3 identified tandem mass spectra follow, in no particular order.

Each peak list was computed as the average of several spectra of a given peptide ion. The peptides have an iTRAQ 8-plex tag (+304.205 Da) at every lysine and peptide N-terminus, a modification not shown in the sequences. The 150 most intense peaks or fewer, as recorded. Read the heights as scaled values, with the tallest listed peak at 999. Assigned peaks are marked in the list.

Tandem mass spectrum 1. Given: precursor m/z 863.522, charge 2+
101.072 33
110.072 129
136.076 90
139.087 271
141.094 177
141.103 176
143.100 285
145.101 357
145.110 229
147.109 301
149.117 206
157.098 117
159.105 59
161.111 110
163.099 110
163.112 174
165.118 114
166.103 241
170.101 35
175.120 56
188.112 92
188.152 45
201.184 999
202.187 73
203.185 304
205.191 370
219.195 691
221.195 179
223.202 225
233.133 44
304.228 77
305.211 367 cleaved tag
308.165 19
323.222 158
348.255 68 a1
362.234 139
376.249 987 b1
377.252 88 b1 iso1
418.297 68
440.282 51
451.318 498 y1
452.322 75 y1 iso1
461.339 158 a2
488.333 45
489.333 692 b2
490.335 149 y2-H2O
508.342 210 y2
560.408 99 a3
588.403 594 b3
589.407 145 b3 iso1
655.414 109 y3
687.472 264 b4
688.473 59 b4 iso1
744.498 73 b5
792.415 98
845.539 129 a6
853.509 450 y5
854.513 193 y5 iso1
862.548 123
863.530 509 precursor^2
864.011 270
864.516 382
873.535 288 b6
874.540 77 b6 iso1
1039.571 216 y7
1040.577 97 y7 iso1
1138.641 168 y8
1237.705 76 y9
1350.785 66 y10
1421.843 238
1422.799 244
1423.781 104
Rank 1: ALVVGEPTFGK - 0.99
PTMs: only the fixed ones

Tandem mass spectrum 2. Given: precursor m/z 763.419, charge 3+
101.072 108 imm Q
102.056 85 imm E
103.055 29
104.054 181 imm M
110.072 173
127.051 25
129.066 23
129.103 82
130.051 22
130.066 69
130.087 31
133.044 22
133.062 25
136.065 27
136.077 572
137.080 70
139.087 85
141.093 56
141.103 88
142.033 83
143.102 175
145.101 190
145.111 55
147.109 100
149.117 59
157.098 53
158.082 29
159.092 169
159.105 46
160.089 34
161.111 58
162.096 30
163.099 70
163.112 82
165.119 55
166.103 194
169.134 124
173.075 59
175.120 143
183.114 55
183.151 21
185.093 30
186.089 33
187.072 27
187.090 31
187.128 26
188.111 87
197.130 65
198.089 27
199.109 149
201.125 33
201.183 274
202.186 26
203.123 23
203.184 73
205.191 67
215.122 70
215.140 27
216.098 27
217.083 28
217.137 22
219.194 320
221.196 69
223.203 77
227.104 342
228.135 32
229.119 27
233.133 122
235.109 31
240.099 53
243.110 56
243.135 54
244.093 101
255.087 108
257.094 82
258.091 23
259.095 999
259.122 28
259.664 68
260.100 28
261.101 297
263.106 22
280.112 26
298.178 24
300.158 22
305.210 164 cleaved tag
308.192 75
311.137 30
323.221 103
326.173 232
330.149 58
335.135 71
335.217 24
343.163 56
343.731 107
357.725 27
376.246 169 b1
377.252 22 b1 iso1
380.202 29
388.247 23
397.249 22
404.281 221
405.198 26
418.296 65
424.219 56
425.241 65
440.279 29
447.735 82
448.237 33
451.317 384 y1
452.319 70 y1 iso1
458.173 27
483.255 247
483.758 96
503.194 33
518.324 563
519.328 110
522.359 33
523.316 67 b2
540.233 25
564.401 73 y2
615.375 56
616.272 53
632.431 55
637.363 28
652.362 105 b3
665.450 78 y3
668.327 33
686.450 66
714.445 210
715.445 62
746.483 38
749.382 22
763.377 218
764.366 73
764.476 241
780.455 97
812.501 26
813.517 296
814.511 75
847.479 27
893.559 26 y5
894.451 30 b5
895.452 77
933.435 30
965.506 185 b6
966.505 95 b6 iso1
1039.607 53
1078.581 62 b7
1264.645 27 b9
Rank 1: AFEQNALEGMLDTLK - 0.90
PTMs: only the fixed ones

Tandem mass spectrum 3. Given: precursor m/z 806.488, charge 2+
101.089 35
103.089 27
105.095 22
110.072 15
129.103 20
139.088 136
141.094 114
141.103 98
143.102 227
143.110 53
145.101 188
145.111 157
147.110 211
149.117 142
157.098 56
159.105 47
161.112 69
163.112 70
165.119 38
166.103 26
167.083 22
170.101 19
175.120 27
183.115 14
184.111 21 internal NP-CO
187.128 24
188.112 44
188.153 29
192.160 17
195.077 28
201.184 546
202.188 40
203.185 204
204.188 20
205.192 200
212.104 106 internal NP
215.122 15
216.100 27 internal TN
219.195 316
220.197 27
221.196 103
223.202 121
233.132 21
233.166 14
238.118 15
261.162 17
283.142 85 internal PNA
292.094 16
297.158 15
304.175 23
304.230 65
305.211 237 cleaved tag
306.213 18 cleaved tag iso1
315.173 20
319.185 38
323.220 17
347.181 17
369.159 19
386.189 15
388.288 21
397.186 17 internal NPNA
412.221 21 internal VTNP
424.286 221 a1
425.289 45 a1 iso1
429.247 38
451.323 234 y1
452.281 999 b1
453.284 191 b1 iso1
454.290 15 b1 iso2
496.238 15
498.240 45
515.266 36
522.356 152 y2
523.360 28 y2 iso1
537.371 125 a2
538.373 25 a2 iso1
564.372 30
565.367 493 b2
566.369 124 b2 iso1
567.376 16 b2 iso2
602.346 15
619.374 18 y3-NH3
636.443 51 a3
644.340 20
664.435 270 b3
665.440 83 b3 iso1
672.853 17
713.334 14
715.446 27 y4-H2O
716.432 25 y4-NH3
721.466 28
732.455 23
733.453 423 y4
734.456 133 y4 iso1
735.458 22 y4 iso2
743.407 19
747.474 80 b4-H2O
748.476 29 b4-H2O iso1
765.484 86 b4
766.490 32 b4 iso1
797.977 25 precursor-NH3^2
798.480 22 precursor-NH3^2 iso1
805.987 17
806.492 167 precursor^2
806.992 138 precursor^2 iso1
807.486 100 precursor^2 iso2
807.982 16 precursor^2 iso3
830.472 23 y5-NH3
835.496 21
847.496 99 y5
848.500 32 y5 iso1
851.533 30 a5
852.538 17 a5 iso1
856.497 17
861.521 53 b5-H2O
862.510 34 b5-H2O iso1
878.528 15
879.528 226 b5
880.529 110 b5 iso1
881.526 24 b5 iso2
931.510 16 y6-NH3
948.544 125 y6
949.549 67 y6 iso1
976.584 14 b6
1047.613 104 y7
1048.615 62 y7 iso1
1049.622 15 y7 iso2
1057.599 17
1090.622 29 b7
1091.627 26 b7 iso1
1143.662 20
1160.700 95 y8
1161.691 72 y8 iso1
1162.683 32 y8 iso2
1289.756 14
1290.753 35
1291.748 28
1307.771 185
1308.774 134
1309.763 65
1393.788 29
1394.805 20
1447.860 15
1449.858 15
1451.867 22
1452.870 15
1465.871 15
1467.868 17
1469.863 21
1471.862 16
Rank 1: FIVTNPNAK - 0.99
PTMs: only the fixed ones

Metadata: In terms of species, the sample is from Escherichia coli. Ion dissociation was performed by HCD.